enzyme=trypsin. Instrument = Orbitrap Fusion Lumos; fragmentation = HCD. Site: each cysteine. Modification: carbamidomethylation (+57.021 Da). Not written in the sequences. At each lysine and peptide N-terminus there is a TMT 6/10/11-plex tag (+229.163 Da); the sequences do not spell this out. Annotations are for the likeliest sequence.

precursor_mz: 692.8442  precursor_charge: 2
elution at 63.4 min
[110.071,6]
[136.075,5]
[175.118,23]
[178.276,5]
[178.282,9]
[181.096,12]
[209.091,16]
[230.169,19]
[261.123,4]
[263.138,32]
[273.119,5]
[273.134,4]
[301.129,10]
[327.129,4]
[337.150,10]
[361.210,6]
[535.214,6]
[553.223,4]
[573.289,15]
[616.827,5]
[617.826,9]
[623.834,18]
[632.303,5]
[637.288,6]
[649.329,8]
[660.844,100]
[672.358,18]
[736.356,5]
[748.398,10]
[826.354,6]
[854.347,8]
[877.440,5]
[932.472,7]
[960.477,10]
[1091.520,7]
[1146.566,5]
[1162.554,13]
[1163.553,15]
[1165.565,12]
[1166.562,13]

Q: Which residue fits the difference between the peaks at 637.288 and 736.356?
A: The residue mass of valine (V) is 99.068, which matches the gap of 99.068.

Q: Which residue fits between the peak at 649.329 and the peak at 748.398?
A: With a residue mass of 99.068, valine (V) matches the gap of 99.069.

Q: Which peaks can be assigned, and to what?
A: y1 = 175.12 | y5 = 649.33 | y6 = 748.40 | y7 = 877.44 | b1 = 361.21 | b3 = 637.29 | b4 = 736.36 | y2-17 = 273.12 | y5-17 = 632.30 | y8-64 = 960.48 | b3-64 = 573.29 | b4-64 = 672.36 | b6-64 = 932.47 | b8-64 = 1146.57 | prec-64^2 = 660.84 | imm(Y) = 136.08 | cleaved tag = 230.17

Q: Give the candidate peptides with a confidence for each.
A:
1. MM[+15.9949]EVPYVDR, probability 95%

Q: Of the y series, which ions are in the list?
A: y1, y5, y6 and y7.